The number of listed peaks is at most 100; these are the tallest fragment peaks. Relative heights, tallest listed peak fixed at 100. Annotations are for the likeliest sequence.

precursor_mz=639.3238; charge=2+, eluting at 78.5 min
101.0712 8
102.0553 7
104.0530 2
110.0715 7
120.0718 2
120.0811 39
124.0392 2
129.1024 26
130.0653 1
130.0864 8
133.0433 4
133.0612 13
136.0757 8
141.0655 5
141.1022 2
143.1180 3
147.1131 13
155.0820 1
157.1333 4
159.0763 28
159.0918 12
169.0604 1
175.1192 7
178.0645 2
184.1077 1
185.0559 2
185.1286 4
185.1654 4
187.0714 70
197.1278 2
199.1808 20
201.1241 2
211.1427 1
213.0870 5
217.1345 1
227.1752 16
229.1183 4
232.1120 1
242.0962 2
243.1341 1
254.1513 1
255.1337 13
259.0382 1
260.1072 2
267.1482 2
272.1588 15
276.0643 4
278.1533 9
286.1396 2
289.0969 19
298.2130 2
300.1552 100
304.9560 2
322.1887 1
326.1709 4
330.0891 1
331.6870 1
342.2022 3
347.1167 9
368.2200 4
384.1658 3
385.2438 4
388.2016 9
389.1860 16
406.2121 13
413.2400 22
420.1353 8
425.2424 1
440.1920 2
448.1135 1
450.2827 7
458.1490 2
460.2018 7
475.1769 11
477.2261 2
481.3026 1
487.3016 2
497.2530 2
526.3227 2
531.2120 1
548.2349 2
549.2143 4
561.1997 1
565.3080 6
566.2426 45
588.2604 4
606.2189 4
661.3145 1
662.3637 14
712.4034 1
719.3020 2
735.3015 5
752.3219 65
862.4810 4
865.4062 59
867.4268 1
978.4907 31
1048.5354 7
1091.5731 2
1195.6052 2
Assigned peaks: -
Peptide call: unidentified
Neutral mass: 1276.633 Da

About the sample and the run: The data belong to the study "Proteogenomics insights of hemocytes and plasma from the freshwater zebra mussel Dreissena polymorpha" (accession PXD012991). Sample origin: Dreissena polymorpha. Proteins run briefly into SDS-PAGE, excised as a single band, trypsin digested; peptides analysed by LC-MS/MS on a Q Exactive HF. The enzyme used for digestion was trypsin.